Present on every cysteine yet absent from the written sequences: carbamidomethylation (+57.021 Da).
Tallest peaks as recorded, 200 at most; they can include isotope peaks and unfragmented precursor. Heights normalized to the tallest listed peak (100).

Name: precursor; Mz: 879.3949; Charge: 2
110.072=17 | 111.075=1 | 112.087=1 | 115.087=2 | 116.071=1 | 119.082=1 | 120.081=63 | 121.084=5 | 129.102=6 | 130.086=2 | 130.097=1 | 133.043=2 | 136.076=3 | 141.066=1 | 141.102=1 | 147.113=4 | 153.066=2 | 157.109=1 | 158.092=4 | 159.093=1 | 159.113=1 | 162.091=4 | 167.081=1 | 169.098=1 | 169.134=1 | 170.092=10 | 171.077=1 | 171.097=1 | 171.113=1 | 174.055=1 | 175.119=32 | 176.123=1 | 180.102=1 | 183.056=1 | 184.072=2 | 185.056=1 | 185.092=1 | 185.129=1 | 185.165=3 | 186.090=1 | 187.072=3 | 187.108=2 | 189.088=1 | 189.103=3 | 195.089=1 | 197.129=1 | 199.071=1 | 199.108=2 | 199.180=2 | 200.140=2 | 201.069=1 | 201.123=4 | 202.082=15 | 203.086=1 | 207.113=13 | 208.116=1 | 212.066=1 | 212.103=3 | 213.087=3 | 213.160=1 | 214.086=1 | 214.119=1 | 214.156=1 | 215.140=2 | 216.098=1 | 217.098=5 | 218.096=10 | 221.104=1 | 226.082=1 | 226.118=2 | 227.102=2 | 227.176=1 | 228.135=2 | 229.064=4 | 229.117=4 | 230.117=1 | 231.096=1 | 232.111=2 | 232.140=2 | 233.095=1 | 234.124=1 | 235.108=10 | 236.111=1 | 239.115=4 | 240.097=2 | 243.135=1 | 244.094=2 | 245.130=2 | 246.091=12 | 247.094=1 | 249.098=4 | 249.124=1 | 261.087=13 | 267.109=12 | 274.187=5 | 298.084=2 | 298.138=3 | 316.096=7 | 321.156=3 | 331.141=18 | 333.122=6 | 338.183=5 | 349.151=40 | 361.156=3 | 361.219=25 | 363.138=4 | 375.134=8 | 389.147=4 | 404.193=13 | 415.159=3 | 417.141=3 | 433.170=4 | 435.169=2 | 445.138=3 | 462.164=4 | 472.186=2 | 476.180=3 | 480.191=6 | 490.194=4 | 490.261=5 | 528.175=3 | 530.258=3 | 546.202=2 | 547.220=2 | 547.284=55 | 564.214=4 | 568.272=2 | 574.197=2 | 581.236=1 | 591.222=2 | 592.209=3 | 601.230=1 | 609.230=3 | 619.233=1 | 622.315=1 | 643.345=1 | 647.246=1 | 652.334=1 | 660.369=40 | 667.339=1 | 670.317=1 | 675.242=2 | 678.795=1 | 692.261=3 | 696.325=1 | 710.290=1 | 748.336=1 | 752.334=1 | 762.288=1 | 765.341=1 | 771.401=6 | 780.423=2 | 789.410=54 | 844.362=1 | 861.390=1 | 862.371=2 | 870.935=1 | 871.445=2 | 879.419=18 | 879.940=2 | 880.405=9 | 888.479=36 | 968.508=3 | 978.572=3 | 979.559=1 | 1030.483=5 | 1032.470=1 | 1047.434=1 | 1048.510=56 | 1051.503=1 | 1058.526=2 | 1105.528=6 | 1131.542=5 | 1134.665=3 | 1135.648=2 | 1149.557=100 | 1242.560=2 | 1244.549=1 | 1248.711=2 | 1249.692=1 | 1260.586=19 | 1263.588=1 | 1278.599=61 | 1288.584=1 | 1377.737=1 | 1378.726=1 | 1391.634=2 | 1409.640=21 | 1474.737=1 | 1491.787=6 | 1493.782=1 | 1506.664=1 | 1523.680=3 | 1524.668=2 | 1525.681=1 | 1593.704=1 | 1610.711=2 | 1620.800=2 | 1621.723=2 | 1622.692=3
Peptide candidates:
1. FSNMETCVEIGESVR (99%)
Elemental formula: C72H116N20O27S2; Mass error: -0.4 ppm; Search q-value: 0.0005
Labelled peaks: 112.087 -> Imm-R-NH3, 120.081 -> Imm-F, 121.084 -> Imm-F isotope, 133.043 -> Imm-C(cam), 157.109 -> y1-H2O+, 158.092 -> y1-NH3+, 159.113 -> int. SV-CO, 169.098 -> int. SV-H2O, 171.113 -> int. IG, 175.119 -> y1+, 176.123 -> y1+ isotope, 184.072 -> int. SN-H2O, 187.072 -> int. GE, 187.108 -> int. SV, 201.123 -> int. VE-CO, 202.082 -> int. SN, 203.086 -> int. SN isotope, 207.113 -> a2+, 208.116 -> a2+ isotope, 213.087 -> int. ET-H2O, 215.140 -> int. EI-CO, 217.098 -> b2-H2O+, 218.096 -> int. NM-CO, 229.117 -> int. VE, 231.096 -> int. ET, 235.108 -> b2+, 236.111 -> b2+ isotope, 243.135 -> int. EI, 246.091 -> int. NM, 247.094 -> int. NM isotope, 274.187 -> y2+, 321.156 -> a3+, 331.141 -> b3-H2O+, 333.122 -> int. SNM, 349.151 -> b3+, 361.156 -> int. TCV, 361.219 -> y3+, 375.134 -> int. NME, 389.147 -> int. CVE, 462.164 -> int. SNME, 476.180 -> int. NMET, 480.191 -> b4+, 490.194 -> int. ETCV, 490.261 -> y4+, 530.258 -> y5-NH3+, 547.284 -> y5+, 581.236 -> a5+, 591.222 -> b5-H2O+, 592.209 -> b5-NH3+, 609.230 -> b5+, 643.345 -> y6-NH3+, 660.369 -> y6+, 696.325 -> y12-H2O++, 771.401 -> y7-H2O+, 789.410 -> y7+, 871.445 -> y8-NH3+, 888.479 -> y8+, 1048.510 -> y9+, 1131.542 -> y10-H2O+, 1149.557 -> y10+, 1260.586 -> y11-H2O+, 1278.599 -> y11+, 1391.634 -> y12-H2O+, 1409.640 -> y12+, 1506.664 -> y13-NH3+, 1523.680 -> y13+, 1610.711 -> y14+

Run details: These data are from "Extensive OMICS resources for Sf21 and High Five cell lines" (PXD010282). Organisms in this study: Spodoptera frugiperda and Trichoplusia ni. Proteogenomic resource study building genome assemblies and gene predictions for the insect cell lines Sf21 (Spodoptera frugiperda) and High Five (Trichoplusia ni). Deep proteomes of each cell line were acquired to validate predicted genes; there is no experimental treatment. Recorded for this sample: strain: Sf21; material: cells; extract: tryptic peptides, high pH reversed-phase prefractionated; method: MaxQuant Andromeda peak list, HCD FTMS. The protease used was trypsin. Charge deconvolution was applied to those fragments whose charge was readable.